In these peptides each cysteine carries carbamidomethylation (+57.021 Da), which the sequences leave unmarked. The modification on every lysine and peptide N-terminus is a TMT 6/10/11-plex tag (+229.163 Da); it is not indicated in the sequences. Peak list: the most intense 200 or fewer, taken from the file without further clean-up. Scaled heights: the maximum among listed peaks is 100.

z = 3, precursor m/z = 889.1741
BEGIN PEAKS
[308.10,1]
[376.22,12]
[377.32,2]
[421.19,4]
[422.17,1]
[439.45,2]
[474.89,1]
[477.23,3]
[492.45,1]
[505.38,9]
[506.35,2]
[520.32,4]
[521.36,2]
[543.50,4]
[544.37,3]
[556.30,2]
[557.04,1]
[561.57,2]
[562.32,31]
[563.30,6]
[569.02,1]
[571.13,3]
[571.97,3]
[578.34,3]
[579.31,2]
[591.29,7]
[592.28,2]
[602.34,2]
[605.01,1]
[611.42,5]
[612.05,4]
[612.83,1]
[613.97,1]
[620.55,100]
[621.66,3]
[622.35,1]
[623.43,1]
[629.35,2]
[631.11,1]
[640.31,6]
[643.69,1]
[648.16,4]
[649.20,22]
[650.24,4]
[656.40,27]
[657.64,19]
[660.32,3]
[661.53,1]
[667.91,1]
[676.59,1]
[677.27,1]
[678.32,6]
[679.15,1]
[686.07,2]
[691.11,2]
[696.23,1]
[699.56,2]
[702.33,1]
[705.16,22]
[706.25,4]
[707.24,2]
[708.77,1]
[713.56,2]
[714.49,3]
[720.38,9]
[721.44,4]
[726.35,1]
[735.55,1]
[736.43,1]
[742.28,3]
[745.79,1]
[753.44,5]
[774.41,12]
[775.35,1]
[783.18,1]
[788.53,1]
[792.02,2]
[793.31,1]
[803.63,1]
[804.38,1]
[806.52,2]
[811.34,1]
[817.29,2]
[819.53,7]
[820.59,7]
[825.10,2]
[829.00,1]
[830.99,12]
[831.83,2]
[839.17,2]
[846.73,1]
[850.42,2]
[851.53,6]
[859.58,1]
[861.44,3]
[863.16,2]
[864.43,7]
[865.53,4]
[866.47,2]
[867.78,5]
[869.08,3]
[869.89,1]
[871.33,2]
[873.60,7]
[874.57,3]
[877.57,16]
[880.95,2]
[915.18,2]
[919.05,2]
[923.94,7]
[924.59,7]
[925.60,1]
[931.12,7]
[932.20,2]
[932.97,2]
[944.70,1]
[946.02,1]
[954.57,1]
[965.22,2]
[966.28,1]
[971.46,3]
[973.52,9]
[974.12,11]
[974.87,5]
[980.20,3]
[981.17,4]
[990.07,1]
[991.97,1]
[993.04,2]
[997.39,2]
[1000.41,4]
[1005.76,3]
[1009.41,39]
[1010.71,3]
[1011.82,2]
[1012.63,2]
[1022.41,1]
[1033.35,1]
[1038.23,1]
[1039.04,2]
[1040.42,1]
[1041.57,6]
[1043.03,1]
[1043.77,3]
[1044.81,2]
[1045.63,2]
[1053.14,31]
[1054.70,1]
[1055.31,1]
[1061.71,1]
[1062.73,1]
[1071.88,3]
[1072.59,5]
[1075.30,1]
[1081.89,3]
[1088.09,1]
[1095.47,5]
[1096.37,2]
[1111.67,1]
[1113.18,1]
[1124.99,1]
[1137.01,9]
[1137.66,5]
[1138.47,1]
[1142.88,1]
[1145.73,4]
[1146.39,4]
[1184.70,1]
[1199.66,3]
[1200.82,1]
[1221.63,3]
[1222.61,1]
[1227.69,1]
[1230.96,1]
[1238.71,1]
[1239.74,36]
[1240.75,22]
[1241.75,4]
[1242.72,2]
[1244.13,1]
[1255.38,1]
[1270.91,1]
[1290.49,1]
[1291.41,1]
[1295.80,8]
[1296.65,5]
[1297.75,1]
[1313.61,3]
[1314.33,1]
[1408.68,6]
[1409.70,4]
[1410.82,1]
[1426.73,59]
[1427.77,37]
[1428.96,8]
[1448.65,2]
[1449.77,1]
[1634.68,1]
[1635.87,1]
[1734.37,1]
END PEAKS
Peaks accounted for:
376.22,y1
377.32,y1 13C
505.38,y2
506.35,y2 13C
562.32,y3
563.30,y3 13C
620.55,y10²⁺
649.20,y4
650.24,y4 13C
656.40,b4
705.16,b11-H2O²⁺
720.38,y5
721.44,y5 13C
753.44,b5
819.53,y6
973.52,b16²⁺
1009.41,b17²⁺
1045.63,y8
1137.01,b20-H2O²⁺ or b20-NH3²⁺
1145.73,b20²⁺
1239.74,y10
1240.75,y10 13C
1313.61,b10
1408.68,b11-H2O
1426.73,b11
1427.77,b11 13C
Peptide matches:
* ISLLPNDEDSLPPLLVASGEK: high
Elemental formula: C114[13C]8H203N25[15N]2O38 | Cleavages seen: 11 of 20 | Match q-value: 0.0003 | From protein: Zinc finger FYVE domain-containing protein 16 (ZFYVE16, Q7Z3T8) | Residues: 1012-1032 | Organism: Homo sapiens | Precursor neutral mass: 2664.500 Da | Residues the ladder does not order: I1-L4, N6-S10

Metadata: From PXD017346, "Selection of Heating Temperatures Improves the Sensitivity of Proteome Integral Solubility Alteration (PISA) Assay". The sample was obtained from Homo sapiens. Sample details: material: cell line lysate. Proteins were subjected to digestion with trypsin. Recorded with CID fragmentation (instrument: Orbitrap Fusion). Low-resolution MS/MS; allow 0.5 m/z on fragment masses.